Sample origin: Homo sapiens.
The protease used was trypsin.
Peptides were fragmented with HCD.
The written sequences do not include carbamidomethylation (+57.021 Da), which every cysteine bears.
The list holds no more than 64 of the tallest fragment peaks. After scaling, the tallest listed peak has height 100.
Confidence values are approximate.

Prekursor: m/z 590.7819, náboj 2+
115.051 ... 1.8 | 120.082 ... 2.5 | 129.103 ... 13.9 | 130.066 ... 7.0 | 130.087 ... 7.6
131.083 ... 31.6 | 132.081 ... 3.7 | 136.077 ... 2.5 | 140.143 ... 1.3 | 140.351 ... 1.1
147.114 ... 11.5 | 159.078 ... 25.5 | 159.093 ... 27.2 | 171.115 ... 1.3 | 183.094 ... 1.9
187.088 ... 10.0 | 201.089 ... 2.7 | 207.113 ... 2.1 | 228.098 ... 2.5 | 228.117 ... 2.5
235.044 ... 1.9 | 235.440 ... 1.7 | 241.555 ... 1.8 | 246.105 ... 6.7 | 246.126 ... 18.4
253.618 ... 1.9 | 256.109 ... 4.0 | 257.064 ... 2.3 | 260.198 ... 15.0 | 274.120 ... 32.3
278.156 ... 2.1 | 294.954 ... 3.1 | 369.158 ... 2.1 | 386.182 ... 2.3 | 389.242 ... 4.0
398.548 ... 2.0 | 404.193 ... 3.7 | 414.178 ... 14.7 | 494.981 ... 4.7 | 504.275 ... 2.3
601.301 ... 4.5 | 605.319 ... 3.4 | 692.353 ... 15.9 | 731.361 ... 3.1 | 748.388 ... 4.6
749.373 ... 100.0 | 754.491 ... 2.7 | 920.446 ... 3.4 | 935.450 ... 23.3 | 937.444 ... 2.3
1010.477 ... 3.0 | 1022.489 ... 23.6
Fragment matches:
- 147.11: y1
- 260.20: y2
- 389.24: y3
- 504.28: y4
- 605.32: y5
- 692.35: y6
- 749.37: y7
- 935.45: y8
- 1022.49: y9
- 159.08: b2
- 129.10: y1-H2O
- 130.09: y1-NH3
- 731.36: y7-H2O
- 228.10: b3-H2O
- 414.18: b4-H2O
- 131.08: a2
- 246.13: internal SW-CO
- 256.11: internal SW-H2O
- 274.12: internal SW
- 159.09: imm W
Suggested sequence: SASWGSTDQ(deam)LK
Chance of being right: 0.99
Mods: deamidation on Q9
Molecular formula: C50H77N13O20
Monoisotopic mass: 1179.5408 Da
Mass error: +7.2 ppm
Explained intensity: 80%
Bonds covered: 9 of 10
From protein: Protein FAM117B (FAM117B, Q6P1L5)
Location: 271-281
Protein's organism: Homo sapiens
Order taken from the database: S1-A2